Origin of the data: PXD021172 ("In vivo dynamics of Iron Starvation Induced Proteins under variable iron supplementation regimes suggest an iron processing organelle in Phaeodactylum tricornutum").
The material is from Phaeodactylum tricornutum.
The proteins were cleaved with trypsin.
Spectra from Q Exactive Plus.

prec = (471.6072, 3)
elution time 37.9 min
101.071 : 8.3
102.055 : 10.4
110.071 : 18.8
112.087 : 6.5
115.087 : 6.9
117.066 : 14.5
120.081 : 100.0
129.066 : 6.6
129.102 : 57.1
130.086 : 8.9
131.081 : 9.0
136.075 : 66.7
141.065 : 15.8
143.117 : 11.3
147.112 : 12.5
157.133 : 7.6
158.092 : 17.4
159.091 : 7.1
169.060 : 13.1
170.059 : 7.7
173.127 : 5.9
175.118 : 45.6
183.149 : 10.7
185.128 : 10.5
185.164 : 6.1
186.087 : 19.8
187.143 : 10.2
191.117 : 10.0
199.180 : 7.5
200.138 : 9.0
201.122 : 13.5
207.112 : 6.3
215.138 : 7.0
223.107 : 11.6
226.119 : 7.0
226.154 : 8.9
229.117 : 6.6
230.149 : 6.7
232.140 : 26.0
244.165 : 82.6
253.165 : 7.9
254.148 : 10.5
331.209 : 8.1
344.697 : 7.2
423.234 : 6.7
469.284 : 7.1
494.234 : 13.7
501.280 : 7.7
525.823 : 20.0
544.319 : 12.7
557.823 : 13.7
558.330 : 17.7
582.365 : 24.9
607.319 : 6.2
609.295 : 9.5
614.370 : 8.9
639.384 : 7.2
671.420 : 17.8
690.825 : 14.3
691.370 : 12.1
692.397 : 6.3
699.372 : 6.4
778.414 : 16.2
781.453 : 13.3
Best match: ANILRPIALM[Oxidation]ER (prob. 0.90)
Modifications: oxidation on M10; Error: +2.0 ppm; Intensity explained: 22%; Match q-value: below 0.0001; Protein: AP complex subunit sigma (AP4sigma, B7G3T6); Protein positions: 136-147; Observed mass: 1411.800 Da; Residues whose order the peaks leave open: A1-N2, P6-E11
Fragment assignments: 175.12 is y1, 582.37 is y10-CH4SO++, 525.82 is y9-CH4SO++, 186.09 is b2, 158.09 is a2, 557.82 is y9++, 781.45 is y7-CH4SO, 169.06 is b2-NH3, 102.06 is imm E, 614.37 is y10++, 501.28 is y8++, 469.28 is y8-CH4SO++, 423.23 is y7++, 112.09 is imm R-NH3